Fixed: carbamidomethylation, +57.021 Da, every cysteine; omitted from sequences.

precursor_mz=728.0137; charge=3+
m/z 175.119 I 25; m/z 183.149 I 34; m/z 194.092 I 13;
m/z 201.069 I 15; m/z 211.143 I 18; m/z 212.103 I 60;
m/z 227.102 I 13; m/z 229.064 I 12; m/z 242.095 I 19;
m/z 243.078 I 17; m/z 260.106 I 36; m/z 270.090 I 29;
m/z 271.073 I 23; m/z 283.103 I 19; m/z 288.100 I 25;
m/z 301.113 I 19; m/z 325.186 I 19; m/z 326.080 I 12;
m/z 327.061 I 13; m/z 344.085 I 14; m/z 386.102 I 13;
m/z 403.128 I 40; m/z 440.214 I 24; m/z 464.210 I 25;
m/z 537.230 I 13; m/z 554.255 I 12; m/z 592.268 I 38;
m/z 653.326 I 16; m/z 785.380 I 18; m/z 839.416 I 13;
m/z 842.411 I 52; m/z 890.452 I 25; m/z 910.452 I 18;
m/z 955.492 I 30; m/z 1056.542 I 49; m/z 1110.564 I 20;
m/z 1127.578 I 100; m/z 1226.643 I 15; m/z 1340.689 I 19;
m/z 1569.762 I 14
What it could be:
1. [Acetyl]-NMDPLNDNVATLLHQSSDR [0.75]
Neutral mass: 2181.019 Da
Labelled peaks: y1 175.119 | y4 464.210 | y5 592.268 | y7 842.411 | y8 955.492 | y9 1056.542 | y10 1127.578 | y11 1226.643 | y12 1340.689 | y14 1569.762 | y14++ 785.380 | y16++ 890.452 | b2 288.100 | b3 403.128 | b2-H2O 270.090 | b2-NH3 271.073 | b3-NH3 386.102 | a2 260.106 | int. PL-CO 183.149 | int. PL 211.143 | int. PLN 325.186 | int. DPLN 440.214 | int. PLNDN 554.255 | int. PLNDNV 653.326

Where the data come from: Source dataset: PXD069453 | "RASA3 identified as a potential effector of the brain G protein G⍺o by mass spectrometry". The sample originates from Mus musculus. Conditions of this sample: material: whole brain lysate immunoprecipitate; treatment: anti-Gαo IP, GDP; dose: 100 µM nucleotide; extract: gel plug in-gel tryptic digest. The peptides result from digestion with trypsin. The data come from Q Exactive Plus.